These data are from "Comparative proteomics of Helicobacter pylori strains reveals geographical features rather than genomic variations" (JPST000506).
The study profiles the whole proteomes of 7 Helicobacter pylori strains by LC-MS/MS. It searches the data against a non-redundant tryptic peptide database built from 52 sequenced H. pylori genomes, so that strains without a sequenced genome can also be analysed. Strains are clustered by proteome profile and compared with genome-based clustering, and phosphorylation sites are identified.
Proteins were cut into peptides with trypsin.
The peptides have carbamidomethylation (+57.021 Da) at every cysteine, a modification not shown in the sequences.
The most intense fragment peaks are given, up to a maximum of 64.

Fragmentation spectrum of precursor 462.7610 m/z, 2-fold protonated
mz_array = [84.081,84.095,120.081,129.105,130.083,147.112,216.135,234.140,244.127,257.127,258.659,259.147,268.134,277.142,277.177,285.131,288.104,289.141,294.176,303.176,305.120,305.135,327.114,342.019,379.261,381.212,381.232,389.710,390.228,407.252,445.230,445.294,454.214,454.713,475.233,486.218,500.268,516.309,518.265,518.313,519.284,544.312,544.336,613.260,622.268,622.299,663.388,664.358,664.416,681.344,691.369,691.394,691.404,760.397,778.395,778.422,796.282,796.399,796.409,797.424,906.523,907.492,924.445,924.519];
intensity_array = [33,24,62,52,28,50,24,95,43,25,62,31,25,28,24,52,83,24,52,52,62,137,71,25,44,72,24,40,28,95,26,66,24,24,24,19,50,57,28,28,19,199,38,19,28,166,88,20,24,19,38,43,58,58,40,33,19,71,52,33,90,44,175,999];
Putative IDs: {"RHLHFSK": 0.75, "anything else": 0.25}
Annotated peaks: 147.112 y1, 381.212 y3, 518.265 y4, 407.252 b3, 544.312 b4, 691.369 b5, 778.422 b6, 389.710 b6++, 216.135 y2-H2O, 500.268 y4-H2O, 277.142 b2-NH3, 390.228 b3-NH3, 760.397 b6-H2O, 379.261 a3, 924.519 prec, 84.081 immonium K-NH3, 120.081 immonium F